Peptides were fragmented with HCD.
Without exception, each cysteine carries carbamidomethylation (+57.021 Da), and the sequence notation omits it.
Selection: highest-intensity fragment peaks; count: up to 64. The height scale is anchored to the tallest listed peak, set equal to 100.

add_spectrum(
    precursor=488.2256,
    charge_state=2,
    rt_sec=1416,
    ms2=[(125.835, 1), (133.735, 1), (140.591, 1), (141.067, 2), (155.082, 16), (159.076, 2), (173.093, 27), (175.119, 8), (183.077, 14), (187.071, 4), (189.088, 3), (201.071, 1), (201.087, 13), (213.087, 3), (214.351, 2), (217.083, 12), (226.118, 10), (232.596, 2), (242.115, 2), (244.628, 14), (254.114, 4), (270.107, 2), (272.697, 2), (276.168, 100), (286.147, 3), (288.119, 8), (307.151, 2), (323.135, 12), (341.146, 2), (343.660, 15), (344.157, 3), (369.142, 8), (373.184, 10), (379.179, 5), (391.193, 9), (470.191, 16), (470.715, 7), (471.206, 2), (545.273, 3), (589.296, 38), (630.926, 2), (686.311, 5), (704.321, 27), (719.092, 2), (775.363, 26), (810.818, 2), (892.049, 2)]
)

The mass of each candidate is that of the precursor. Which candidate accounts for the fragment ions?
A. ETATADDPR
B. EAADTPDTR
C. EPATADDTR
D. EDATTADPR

Final answer: B, EAADTPDTR.

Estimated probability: 99%
Assignments: 276.168 -> y2 | 589.296 -> y5 | 704.321 -> y6 | 173.093 -> a2 | 775.363 -> y7 | 470.191 -> b5-H2O | 343.660 -> y6-H2O²⁺ | 244.628 -> y4²⁺ | 183.077 -> b2-H2O | 201.087 -> b2 | 217.083 -> int DT | 373.184 -> y3-H2O | 391.193 -> y3 | 175.119 -> y1 | 369.142 -> b4-H2O | 288.119 -> int ADT | 379.179 -> y7-H2O²⁺ | 686.311 -> y6-H2O | 254.114 -> b3-H2O | 187.071 -> int AD | 286.147 -> y5-H2O²⁺ | 213.087 -> int PD | 189.088 -> int DT-CO | 344.157 -> y6-NH3²⁺ | 270.107 -> int ADT-H2O | 159.076 -> int AD-CO